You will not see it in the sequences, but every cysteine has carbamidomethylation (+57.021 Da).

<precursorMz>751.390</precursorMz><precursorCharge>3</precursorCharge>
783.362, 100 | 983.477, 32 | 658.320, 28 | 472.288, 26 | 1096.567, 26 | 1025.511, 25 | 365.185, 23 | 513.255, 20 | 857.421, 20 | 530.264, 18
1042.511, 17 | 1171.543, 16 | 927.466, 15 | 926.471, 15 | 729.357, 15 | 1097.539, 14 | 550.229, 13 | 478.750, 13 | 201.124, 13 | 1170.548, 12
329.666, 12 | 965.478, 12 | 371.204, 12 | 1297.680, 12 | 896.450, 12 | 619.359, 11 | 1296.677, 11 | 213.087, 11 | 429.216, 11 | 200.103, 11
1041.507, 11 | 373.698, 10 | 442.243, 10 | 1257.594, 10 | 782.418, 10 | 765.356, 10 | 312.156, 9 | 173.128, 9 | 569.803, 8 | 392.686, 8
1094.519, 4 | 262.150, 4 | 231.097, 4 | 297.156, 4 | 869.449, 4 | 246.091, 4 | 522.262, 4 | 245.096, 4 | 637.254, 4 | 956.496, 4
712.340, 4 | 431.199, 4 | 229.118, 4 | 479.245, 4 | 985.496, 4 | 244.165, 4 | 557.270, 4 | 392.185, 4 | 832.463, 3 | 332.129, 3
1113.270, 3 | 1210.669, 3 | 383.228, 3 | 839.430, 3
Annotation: 173.128 is internal SI-CO | 200.103 is internal QA | 201.124 is internal SI | 245.096 is b2 | 332.129 is b3 | 371.204 is y3 | 392.185 is y7++ | 431.199 is b4 | 442.243 is y4 | 530.264 is b5 | 550.229 is internal PEDAH | 557.270 is y5 | 637.254 is internal PEDAHS | 658.320 is b6 | 712.340 is b7-NH3 | 729.357 is b7 | 765.356 is y7-H2O | 783.362 is y7 | 857.421 is b8 | 896.450 is y8 | 956.496 is b9 | 965.478 is y9-H2O | 983.477 is y9 | 1025.511 is b10-H2O | 1096.567 is y10 | 1296.677 is y12 | 1297.680 is y12 13C
Assignment: PM[+15.9949]SVVQAQVSILSIPEDAHSK (confidence 99%)
Modified residues: oxidation on M2; Intensity explained: 55%; Protein: PilZ domain-containing protein (Bd0378, Q6MQT2); Taxon: Bdellovibrio bacteriovorus; Observed mass: 2251.148 Da

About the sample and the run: Conditions of this sample: organism: Bdellovibrio bacteriovorus; material: cells; extract: whole cell extract; method: Q Exactive, HCD, 120 min gradient. Cleavage enzyme: trypsin. Fragmented by HCD.